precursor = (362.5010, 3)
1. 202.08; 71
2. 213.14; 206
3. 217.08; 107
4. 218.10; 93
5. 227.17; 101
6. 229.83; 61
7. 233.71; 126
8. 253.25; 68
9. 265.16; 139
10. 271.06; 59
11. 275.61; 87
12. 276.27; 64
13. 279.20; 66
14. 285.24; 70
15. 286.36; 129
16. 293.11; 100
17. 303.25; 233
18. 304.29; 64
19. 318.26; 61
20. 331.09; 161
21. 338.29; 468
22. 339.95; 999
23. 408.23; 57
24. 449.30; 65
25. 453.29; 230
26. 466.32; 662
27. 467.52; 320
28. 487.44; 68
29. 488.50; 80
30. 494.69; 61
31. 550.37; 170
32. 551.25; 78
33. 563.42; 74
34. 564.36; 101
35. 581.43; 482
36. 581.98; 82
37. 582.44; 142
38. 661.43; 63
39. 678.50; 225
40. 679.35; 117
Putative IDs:
1. YEDPDYRK | 99%
Modifications: none | Calculated mass: 1084.4825 Da | Mass error: -1.3 ppm | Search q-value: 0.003 | Neutral mass: 1084.481 Da | Order taken from the database: Y1-E2, R7-K8
Peak labels: 227.17 -> y5(3+) | 233.71 -> y3(2+) | 253.25 -> b4(2+) | 265.16 -> a2 | 285.24 -> y2-H2O | 293.11 -> b2 | 303.25 -> y2 | 339.95 -> y5(2+) | 408.23 -> b3 | 449.30 -> y3-NH3 | 466.32 -> y3 | 564.36 -> y4-NH3 | 581.43 -> y4 | 678.50 -> y5 | 679.35 -> y5 iso1

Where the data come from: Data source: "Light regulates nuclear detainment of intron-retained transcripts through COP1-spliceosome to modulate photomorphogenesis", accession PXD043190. Sample origin: Arabidopsis thaliana. The study asks how light and the E3 ligase COP1 control intron retention and nuclear detainment of intron-retained transcripts through the spliceosome during Arabidopsis seedling photomorphogenesis. For this proteomics part, tagged dominant cop1-6 suppressor proteins (DCS1–DCS6) were immunoprecipitated from overexpression lines, and co-purified proteins were identified to define the DCS interactomes and their links to the spliceosome. Recorded for this sample: genotype: DCS4 overexpression (Flag tag); treatment: immunoprecipitation bait DCS4 (Flag tag). Enzymatic digestion was performed using trypsin. MS2 spectra: HCD, acquired on Orbitrap Fusion. The fragment scans are low resolution (about ±0.5 m/z).